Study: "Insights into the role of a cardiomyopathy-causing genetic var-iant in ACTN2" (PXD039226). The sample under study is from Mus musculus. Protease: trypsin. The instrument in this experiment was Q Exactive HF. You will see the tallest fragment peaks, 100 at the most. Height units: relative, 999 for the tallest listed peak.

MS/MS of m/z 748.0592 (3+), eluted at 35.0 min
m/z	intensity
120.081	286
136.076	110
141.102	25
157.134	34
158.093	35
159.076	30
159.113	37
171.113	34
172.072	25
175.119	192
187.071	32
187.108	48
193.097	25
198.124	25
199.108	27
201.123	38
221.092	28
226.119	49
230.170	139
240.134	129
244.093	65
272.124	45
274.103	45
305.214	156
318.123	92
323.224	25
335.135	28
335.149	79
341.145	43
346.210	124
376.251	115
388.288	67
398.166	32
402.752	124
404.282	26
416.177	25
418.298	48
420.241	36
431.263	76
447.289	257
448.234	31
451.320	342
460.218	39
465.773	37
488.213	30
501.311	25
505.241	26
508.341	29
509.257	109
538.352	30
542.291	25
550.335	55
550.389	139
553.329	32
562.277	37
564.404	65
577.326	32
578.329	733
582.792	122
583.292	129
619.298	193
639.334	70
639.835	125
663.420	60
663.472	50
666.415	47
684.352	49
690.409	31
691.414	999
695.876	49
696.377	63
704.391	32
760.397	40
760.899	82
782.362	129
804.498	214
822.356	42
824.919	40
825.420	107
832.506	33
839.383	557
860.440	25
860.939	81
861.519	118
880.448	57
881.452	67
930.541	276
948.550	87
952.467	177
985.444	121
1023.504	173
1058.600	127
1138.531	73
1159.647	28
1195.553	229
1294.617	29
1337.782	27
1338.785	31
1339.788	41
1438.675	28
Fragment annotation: y(1) at 175.119, y(2) at 335.149, y(3) at 448.234, y(4) at 562.277, y(5) at 619.298, y(6) at 782.362, y(7) at 839.383, y(8) at 952.467, y(9) at 1023.504, y(10) at 1138.531, y(11) at 1195.553, y(12) at 1294.617, y(14) at 1438.675, b(1) at 376.251, b(2) at 447.289, b(3) at 578.329, b(4) at 691.414, b(5) at 804.498, b(6) at 861.519, b(7) at 948.550, y(1)-NH3 at 158.093, y(2)-NH3 at 318.123, y(7)-NH3 at 822.356, b(7)-H2O at 930.541, a(3) at 550.335, a(4) at 663.420, int DA-CO at 159.076, int SV-CO at 159.113, int LG at 171.113, int GN at 172.072, int DA at 187.071, int SV at 187.108, int GY-CO at 193.097, int GY at 221.092, int GDA at 244.093, int VGD at 272.124, int YGN at 335.135, imm Y at 136.076, cleaved tag at 305.214
Rank 1: (tmtpro)-AAMLLGSVGDALGYGNIC(cam)R
Match confidence: firm, 99%
Mods: a TMTpro tag on the N-terminus and carbamidomethylation on C18 | Molecular formula: C90[13C]7H161N25[15N]2O29S2 | Error: -0.6 ppm | Matched intensity: 58% | Bonds covered: 18 of 18 | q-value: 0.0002 | Protein: Inactive ADP-ribosyltransferase ARH2 (Adprhl1, Q8BGK2) | Organism: Mus musculus | Neutral mass: 2241.156 Da | Order not fixed by the main ion series: none